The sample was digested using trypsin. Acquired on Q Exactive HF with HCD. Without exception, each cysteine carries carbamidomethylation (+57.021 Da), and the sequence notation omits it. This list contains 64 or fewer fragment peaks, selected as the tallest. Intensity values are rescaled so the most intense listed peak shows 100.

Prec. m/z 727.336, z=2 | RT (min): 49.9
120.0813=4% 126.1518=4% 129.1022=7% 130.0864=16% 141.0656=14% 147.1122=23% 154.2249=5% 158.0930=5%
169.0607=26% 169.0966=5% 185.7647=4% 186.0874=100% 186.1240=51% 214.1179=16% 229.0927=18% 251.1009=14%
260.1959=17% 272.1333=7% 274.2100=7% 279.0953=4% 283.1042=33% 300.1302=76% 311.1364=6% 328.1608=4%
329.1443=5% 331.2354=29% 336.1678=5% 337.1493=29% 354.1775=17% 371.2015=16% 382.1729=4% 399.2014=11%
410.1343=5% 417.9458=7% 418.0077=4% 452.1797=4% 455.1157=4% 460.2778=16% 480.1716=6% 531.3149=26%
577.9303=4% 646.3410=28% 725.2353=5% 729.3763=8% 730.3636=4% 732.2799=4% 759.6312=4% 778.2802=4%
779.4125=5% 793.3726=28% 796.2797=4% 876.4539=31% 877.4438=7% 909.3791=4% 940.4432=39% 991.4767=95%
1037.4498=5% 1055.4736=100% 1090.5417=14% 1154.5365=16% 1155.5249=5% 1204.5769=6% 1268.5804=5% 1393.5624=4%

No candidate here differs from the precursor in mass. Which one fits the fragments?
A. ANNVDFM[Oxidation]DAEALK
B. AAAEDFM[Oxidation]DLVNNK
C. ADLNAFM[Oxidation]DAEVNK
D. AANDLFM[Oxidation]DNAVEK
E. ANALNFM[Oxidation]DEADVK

Candidate A, ANNVDFM[Oxidation]DAEALK.

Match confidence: near certain
Peak assignments:
- 120.0813: imm F
- 129.1022: y1-18
- 130.0864: y1-17
- 147.1122: y1
- 158.0930: a2
- 169.0607: b2-17
- 186.0874: b2
- 186.1240: int(NV-28)
- 214.1179: int(NV)
- 229.0927: int(NN)
- 260.1959: y2
- 272.1333: a3
- 283.1042: b3-17
- 300.1302: b3
- 328.1608: int(NNV)
- 329.1443: int(NVD)
- 331.2354: y3
- 371.2015: a4
- 382.1729: b4-17
- 399.2014: b4
- 460.2778: y4
- 531.3149: y5
- 646.3410: y6
- 729.3763: y7-64
- 793.3726: y7
- 940.4432: y8
- 991.4767: y9-64
- 1037.4498: y9-18
- 1055.4736: y9
- 1090.5417: y10-64
- 1154.5365: y10
- 1204.5769: y11-64
- 1268.5804: y11